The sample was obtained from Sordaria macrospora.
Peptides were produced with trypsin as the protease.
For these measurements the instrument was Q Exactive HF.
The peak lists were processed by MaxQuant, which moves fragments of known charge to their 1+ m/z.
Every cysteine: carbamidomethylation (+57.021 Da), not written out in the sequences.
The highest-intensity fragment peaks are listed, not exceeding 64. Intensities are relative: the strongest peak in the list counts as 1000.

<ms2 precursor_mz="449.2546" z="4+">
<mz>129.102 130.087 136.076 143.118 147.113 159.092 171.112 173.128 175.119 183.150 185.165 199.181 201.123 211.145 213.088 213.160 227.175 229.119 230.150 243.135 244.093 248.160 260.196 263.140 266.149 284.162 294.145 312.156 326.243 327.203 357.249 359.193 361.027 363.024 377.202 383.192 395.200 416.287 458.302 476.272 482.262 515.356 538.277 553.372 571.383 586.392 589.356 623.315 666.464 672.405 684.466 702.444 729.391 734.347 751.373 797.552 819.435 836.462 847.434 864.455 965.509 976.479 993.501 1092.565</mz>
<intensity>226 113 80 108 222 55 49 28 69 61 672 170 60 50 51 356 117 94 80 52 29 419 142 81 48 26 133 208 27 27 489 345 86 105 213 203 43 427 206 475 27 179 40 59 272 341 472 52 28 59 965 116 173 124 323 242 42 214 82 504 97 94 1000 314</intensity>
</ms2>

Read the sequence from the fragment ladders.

Precursor m/z = 449.2546, charge = 4+, neutral mass = 1792.989 Da.

y series, C-terminal end first, starting from the mass of water plus a proton (19.018):
y1 147.113: +128.095 = K
y2 248.160: +101.047 = T
y3 377.202: +129.042 = E
y4 476.272: +99.070 = V
y5 589.356: +113.084 = L/I
y6 702.444: +113.088 = L/I
Step from the final y ion to the whole peptide (MH+): 1091.55 = an open gap

The b ions, taken from the N-terminus, build up from a proton (1.007):
b 395.200: +394.193 = an open gap
b 623.315: +228.115 = a mass that would fit D + L/I, or E + V
b 751.373: +128.058 = Q
b 864.455: +113.082 = L/I
b 993.501: +129.046 = E
b 1092.565: +99.064 = V

Sequence with mass gaps: {394.193}{228.115}QLEVLLVETK. Read L as L or I.

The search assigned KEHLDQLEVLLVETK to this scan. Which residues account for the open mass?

394.193: KEH, 394.196 by calculation
228.115: LD, 228.111 by calculation
Peptide mass: 1792.993 Da (calculated).

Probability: 99%
Matched peaks:
y1-H2O	129.102
y1-NH3	130.087
y1	147.113
int(VL-CO)	185.165
int(LL-CO)	199.181
int(LD-CO)	201.123
int(VL)	213.160
int(LL)	227.175
int(LD)	229.119
a2	230.150
int(LE)	243.135
int(DQ)	244.093
y2	248.160
b5(2+)	312.156
int(VLL)	326.243
y3-H2O	359.193
y3	377.202
b3	395.200
y4	476.272
b9-NH3(2+)	538.277
y5	589.356
b5	623.315
y6	702.444
b6-NH3	734.347
b6	751.373
a7	836.462
b7-NH3	847.434
b7	864.455
a8	965.509
b8-NH3	976.479
b8	993.501
b9	1092.565